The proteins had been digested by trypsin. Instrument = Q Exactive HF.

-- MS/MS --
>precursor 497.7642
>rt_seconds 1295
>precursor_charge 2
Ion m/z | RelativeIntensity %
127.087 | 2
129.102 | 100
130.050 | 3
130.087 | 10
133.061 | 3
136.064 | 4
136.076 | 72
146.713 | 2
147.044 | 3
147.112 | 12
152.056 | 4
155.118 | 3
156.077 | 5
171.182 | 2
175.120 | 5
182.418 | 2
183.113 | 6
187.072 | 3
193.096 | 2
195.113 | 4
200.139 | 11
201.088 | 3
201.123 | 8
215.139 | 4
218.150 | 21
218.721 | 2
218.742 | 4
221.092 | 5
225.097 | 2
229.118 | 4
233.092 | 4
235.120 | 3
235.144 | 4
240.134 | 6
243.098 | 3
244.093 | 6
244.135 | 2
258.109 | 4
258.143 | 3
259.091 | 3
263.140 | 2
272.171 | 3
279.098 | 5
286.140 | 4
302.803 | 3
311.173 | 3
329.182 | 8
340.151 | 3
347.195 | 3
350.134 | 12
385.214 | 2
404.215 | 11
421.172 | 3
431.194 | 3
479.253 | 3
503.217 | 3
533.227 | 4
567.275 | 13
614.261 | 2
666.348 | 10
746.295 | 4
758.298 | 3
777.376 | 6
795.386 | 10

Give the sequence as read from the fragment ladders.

Since the precursor at m/z 497.7642 has charge 2+, its neutral mass is 993.514 Da.

Reading the y ions from the C-terminus, with water plus a proton (19.018) as the start:
y1 147.112: +128.094 = K
y2 218.150: +71.038 = A
y3 347.195: +129.045 = E
y4 404.215: +57.020 = G
y5 567.275: +163.060 = Y
y6 666.348: +99.073 = V
y7 795.386: +129.038 = E
Delta mass, final y ion to intact peptide (MH+): 199.14 = perhaps A + K (order unknown)

The b ladder begins at 1.007 (a proton) and is read from the N-terminus:
b2 200.139: +199.132 = perhaps A + K (order unknown)
b3 329.182: +129.043 = E
b? 777.376: +448.194 = residues not identified by this step
From the last b ion to the whole peptide (MH+, less water): 199.13 = perhaps A + K (order unknown)

What the steps support is <199.132>EVYGEAK; they leave the rest open.

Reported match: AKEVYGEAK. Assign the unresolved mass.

199.132: AK, 199.132 by calculation
Peptide mass: 993.513 Da (calculated).

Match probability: 0.99
Explained peaks:
* 129.102 = y1-H2O
* 136.076 = Y immonium
* 218.150 = y2
* 567.275 = y5
* 350.134 = int. YGE
* 147.112 = y1
* 200.139 = b2
* 404.215 = y4
* 666.348 = y6
* 795.386 = y7
* 130.087 = y1-NH3
* 329.182 = b3
* 201.123 = y2-NH3
* 183.113 = b2-NH3
* 240.134 = int. KE-H2O
* 777.376 = b7
* 221.092 = int. YG
* 235.144 = int. VY-CO
* 258.109 = int. GEA
* 229.118 = int. EV
* 187.072 = int. GE
* 311.173 = b3-H2O
* 201.088 = int. EA
* 347.195 = y3
* 258.143 = int. KE
* 421.172 = int. YGEA
* 193.096 = int. YG-CO
* 263.140 = int. VY